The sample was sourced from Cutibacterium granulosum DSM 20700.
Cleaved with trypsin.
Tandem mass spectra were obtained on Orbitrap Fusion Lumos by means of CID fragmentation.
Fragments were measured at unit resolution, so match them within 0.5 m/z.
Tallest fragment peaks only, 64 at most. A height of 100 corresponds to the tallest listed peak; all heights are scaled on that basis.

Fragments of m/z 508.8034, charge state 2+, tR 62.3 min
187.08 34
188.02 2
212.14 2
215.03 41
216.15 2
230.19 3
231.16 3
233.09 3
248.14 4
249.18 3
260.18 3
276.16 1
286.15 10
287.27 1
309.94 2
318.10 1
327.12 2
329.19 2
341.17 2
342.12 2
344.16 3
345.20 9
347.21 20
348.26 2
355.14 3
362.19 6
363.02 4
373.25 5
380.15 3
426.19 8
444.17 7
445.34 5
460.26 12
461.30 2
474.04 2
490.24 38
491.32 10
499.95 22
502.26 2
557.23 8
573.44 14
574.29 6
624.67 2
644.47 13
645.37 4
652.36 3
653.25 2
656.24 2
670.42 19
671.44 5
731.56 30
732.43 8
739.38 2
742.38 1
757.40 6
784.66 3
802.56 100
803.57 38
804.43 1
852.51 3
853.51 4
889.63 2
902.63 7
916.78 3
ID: DVASALLSIK, 99%
Calculated monoisotopic mass: 1015.5914 Da | Precursor error: +0.9 ppm | Matched intensity: 76% | Cleavages seen: 7 of 9 | Protein: Orotate phosphoribosyltransferase (pyrE, U1F323) | Protein positions: 11-20 | Order taken from the database: D1-V2, I9-K10
Assignments: a2 187.08; b2 215.03; y2 260.18; b3 286.15; a4 345.20; y3 347.21; b4-H2O 355.14; b4 373.25; b5-H2O 426.19; b5 444.17; y4 460.26; y4 13C 461.30; parent-H2O^2 499.95; b6 557.23; y5 573.44; y5 13C 574.29; y6 644.47; y6 13C 645.37; b7-H2O 652.36; b7-H2O 13C 653.25; b7 670.42; b7 13C 671.44; y7 731.56; y7 13C 732.43; b8 757.40; y8 802.56; y8 13C 803.57; b9-H2O 852.51